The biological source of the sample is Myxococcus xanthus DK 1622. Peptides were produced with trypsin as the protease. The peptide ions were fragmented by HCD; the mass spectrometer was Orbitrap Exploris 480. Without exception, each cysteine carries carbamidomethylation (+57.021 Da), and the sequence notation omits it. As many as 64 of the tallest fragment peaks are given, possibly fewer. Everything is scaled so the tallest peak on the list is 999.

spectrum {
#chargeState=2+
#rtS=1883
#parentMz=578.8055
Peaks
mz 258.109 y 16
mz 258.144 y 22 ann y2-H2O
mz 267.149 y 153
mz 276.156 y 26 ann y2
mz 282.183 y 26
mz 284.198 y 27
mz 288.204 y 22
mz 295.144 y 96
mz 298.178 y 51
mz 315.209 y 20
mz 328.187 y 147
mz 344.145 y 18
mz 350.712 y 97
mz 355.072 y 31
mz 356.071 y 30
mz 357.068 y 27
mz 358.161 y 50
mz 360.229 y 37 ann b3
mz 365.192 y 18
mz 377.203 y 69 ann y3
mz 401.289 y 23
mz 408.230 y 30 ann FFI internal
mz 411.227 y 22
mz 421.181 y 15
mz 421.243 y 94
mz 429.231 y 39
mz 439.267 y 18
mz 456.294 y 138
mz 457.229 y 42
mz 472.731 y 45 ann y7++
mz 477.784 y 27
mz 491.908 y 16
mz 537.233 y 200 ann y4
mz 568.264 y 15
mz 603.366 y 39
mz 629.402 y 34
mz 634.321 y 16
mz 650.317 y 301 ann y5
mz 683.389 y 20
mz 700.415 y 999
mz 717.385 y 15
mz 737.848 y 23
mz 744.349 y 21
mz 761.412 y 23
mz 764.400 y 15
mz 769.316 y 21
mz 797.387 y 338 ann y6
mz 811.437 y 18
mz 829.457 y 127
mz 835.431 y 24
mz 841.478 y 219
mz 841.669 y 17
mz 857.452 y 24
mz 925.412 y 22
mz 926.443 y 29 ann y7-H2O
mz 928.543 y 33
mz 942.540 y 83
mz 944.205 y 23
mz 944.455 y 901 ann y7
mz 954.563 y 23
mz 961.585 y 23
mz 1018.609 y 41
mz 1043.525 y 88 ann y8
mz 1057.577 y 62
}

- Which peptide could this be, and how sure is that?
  {"LVFFICTEK": "high"}
Likely interfering peptide: VDLEPFPALR, charge 2, m/z 578.82; its peaks: y2 288.204, b3 328.187, y4 456.294, b4 457.229, y6 700.415, y7 829.457, y8 942.540